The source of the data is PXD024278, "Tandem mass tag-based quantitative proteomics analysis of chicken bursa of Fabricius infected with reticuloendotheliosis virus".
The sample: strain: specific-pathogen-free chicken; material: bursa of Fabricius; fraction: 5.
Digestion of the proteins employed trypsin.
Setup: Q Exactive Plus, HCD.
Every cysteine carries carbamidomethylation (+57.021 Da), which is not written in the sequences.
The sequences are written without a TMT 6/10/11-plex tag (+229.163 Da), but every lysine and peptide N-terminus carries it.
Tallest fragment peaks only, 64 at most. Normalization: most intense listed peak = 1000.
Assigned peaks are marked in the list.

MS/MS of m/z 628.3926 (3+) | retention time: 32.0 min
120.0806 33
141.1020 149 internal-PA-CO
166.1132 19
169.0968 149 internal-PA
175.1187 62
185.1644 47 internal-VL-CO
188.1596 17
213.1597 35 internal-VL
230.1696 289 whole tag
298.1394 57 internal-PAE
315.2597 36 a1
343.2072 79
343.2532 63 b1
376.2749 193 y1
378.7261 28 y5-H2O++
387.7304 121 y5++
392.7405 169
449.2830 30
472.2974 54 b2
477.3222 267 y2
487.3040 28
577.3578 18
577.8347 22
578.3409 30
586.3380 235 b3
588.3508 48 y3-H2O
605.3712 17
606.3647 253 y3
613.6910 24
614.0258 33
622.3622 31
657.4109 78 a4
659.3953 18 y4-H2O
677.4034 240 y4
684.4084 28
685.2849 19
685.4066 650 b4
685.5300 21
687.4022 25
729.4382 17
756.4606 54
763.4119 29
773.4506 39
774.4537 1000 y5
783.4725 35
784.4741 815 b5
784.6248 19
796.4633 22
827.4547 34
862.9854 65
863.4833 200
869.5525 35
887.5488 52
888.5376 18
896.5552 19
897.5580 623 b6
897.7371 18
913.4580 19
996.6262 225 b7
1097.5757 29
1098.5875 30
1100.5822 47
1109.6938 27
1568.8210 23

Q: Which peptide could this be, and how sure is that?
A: IENVVLVIPAETK
Estimated confidence: very high, 99%

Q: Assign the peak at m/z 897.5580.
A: The signal at m/z 897.5580 corresponds to b6, namely the first 6 residues (IENVVL), charge 1+.

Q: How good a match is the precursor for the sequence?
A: From the calculated m/z, 628.3921, an error of +0.8 ppm follows.